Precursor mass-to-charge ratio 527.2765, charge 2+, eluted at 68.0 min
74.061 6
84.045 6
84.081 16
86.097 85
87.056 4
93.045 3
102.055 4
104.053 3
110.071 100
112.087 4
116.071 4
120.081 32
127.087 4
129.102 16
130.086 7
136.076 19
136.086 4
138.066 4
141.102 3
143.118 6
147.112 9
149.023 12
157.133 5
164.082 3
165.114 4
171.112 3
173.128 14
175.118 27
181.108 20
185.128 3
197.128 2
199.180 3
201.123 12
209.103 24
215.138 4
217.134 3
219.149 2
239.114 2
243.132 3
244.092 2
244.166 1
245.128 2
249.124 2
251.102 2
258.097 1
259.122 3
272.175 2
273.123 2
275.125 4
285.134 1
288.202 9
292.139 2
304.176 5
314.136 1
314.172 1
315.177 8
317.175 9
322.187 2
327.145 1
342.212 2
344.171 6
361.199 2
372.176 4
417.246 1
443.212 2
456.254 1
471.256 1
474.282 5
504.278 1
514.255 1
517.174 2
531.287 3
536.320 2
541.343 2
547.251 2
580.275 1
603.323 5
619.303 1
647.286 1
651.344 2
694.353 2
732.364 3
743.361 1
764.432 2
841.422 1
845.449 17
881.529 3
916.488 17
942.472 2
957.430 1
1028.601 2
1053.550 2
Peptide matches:
- HALEELWR: 0.99
Mods: none | Elemental formula: C48H72N14O13 | Monoisotopic mass: 1052.5403 Da | Error: -1.8 ppm | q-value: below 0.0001 | Measured neutral mass: 1052.538 Da | Residues whose order the peaks leave open: none
Peak identities: 84.05 [immonium E-18]; 86.10 [immonium L/I]; 102.06 [immonium E]; 110.07 [immonium H]; 112.09 [immonium R-17]; 157.13 [int AL-28]; 175.12 [y1]; 181.11 [a2]; 185.13 [int AL]; 209.10 [b2]; 215.14 [int LE-28]; 243.13 [int LE]; 304.18 [b3-18]; 314.17 [int ALE]; 322.19 [b3]; 344.17 [y2-17]; 361.20 [y2]; 372.18 [int LEE]; 443.21 [int ALEE]; 474.28 [y3]; 580.28 [b5]; 603.32 [y4]; 732.36 [y5]; 845.45 [y6]; 916.49 [y7]; 1053.55 [precursor]

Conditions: The biological source of the sample is Schistosoma mansoni. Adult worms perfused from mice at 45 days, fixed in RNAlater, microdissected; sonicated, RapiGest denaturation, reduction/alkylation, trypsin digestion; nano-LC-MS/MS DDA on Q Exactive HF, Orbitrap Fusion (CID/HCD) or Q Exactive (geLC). Conditions of this sample: material: male posterior third (back end); time: adult, 45 days after mouse infection; sex: male. Protein cleavage by trypsin.